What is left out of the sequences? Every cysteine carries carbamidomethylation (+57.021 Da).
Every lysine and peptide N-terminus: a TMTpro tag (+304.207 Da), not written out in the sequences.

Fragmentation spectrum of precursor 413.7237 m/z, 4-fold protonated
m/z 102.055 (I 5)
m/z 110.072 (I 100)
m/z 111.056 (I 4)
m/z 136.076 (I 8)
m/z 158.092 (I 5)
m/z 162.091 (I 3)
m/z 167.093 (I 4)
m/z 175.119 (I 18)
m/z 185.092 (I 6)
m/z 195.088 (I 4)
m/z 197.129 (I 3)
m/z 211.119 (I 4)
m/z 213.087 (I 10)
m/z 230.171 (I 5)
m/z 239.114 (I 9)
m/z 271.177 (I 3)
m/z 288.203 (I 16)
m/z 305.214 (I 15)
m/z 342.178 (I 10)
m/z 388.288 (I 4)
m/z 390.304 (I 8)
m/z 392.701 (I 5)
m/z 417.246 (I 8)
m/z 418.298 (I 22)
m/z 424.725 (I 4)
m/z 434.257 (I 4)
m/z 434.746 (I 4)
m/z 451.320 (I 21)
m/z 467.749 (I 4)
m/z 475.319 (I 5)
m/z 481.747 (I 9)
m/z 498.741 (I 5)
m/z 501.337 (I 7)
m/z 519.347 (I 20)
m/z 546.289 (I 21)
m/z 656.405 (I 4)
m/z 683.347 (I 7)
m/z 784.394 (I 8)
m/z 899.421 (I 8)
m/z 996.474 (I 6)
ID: ITHPDTHEELR
Assignment confidence: 0.99
Also possible: none in contention
Error: +0.4 ppm
Matched intensity: 80%
Backbone bonds with an ion: 10 of 10
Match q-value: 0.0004
Neutral mass: 1650.866 Da
Order not fixed by the main ion series: none
Peak identities: 175.119 y1 +R, 288.203 y2 +L, 417.246 y3 +E, 546.289 y4 +E, 683.347 y5 +H, 342.178 y5(2+), 784.394 y6 +T, 392.701 y6(2+), 899.421 y7 +D, 996.474 y8 +P, 498.741 y8(2+), 418.298 b1 +I, 519.347 b2 +T, 656.405 b3 +H, 434.746 b5(2+) +PD, 158.092 y1-17, 271.177 y2-17, 501.337 b2-18, 390.304 a1, 185.092 PD-28 internal, 211.119 TH-28 internal, 213.087 PD internal, 239.114 TH internal, 102.055 imm E, 110.072 imm H, 305.214 tag ion

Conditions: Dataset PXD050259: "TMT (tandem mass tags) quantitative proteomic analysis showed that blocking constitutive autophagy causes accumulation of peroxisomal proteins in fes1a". The origin of the sample is Arabidopsis thaliana. Nine-day-old seedlings were lysed in SDT buffer, digested with trypsin by FASP, and 100 µg peptides per sample were TMT-labelled. The pooled peptides were fractionated and analysed by LC-MS/MS on a Q Exactive HF. The peptides result from digestion with trypsin. Acquisition details: instrument Q Exactive HF, fragmentation HCD.